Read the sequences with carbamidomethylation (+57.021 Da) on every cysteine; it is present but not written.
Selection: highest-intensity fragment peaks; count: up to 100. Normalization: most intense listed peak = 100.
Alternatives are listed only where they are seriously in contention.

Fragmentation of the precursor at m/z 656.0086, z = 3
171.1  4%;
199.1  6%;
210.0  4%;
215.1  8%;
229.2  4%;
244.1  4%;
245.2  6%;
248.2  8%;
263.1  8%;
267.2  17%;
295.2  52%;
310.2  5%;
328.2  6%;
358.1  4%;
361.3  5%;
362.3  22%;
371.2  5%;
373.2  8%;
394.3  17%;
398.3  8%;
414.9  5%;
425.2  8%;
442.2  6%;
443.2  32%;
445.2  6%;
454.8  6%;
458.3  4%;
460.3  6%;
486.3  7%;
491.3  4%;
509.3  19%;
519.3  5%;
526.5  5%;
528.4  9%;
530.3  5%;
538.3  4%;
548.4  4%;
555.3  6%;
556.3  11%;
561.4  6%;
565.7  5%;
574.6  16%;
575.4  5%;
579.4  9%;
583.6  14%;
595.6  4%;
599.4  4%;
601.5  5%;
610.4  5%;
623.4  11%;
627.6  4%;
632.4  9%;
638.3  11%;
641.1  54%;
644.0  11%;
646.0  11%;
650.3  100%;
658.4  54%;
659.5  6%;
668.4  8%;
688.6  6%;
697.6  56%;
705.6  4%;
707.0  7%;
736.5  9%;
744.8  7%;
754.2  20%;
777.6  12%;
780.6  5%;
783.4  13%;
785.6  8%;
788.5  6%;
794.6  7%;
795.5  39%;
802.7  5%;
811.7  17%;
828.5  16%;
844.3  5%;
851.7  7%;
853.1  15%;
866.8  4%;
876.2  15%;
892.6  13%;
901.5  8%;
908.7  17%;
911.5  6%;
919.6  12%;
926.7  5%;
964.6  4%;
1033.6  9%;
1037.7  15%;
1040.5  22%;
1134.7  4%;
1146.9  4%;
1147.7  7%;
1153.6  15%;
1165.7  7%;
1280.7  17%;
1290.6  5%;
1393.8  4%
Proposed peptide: QSEDLLDQEIHPTVITK
Match confidence: firm
PTMs: none
Molecular formula: C85H140N22O31
Precursor error: -0.8 ppm
Backbone bonds with an ion: 13 of 16
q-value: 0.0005
Neutral mass: 1965.004 Da
Fragment assignments: 650.3 parent-H2O+++; 697.6 y12++; 658.4 y6+; 641.1 y11++; 795.5 y7+; 443.2 b4-NH3+; 1040.5 b9-H2O+; 754.2 y13++ or b13++; 908.7 y8+; 1280.7 y11+; 811.7 y14++; 574.6 y10-H2O++; 1153.6 b10-H2O+; 876.2 y15++; 1037.7 y9+; 583.6 y10++; 783.4 b7-H2O+; 919.6 y16++; 777.6 y7-H2O+; 556.3 b5-NH3+; 646.0 b11-H2O++; 398.3 y7++; 248.2 y2+; 668.4 b6-H2O+; 1165.7 y10+; 1147.7 y10-H2O+; 555.3 b5-H2O+; 328.2 b3-NH3+; 442.2 b4-H2O+; 199.1 b2-NH3+; 659.5 y6+ isotope; 561.4 y5+; 454.8 y8++; 1290.6 b11-H2O+; 361.3 y3+; 519.3 y9++; 1393.8 y12+

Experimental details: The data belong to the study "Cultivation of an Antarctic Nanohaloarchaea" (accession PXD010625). The study cultivates the Antarctic nanohaloarchaeon Candidatus Nanohaloarchaeum antarcticus and shows it depends on the haloarchaeal host Halorubrum lacusprofundi. Proteomics of an enrichment co-culture rich in the nanohaloarchaeon assessed its metabolic pathways and the very large SPEARE protein. Protein from one culture was separated by gel electrophoresis into molecular-weight slices, and each slice was analysed. Cell pellet bead-beaten in RIPA buffer; proteins separated on 3-8% Tris-acetate gel, silver-stained, sliced by size range, reduced, alkylated, trypsin-digested in gel; nanoLC-MS/MS on Orbitrap Fusion Lumos. Sample conditions: run type: fraction series; organism: Candidatus Nanohaloarchaeum antarcticus with Halorubrum lacusprofundi (enrichment co-culture); material: cells (whole cell protein extract); extract: SDS-PAGE gel slice, in-gel trypsin digest; fraction: gel slice 175-315 kDa. Digestion protease: trypsin. Instrument = Orbitrap Fusion Lumos. Fragment m/z values are accurate only to about 0.5.